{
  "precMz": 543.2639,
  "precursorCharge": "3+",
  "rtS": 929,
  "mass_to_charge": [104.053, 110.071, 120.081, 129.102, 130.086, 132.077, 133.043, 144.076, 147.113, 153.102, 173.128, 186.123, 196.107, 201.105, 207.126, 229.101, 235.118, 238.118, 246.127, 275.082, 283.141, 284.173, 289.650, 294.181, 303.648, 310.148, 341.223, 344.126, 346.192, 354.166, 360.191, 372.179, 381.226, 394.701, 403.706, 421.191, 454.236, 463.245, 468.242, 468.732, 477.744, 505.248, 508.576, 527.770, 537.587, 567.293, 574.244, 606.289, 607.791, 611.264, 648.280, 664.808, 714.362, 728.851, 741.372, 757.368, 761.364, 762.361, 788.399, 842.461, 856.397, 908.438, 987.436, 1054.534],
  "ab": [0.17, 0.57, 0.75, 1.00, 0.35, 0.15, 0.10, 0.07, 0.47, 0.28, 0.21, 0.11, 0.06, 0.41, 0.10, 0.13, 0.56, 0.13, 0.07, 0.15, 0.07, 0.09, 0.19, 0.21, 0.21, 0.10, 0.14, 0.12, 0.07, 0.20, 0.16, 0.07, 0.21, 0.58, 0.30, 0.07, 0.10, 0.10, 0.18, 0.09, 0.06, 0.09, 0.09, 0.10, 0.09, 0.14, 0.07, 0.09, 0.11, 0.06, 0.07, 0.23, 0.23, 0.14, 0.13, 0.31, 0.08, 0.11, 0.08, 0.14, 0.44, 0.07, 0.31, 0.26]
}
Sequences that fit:
* NGKNC(+57.02)PDKFC(+57.02)LFK (confidence 99%)
PTMs: carbamidomethylation on C5 and carbamidomethylation on C10 | Theoretical neutral mass: 1626.7647 Da | Neutral mass: 1626.770 Da | Order not shown by the fragments: P6-D7
What each peak is: 120.08: imm(F), 129.10: y1-H2O, 130.09: y1-NH3, 133.04: imm(C(cam)), 144.08: a2, 147.11: y1, 283.14: b3-NH3, 294.18: y2, 421.19: FC(+57.02)L internal, 505.25: y12+++, 527.77: y8++, 537.59: prec-NH3+++, 567.29: y4, 574.24: b5, 607.79: y9++, 611.26: b10++, 648.28: PDKFC(+57.02) internal, 664.81: y10++, 714.36: y5, 728.85: y11++, 757.37: y12++, 761.36: PDKFC(+57.02)L internal, 842.46: y6, 1054.53: y8

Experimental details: The digestion used trypsin. Source instrument: Orbitrap Exploris 480.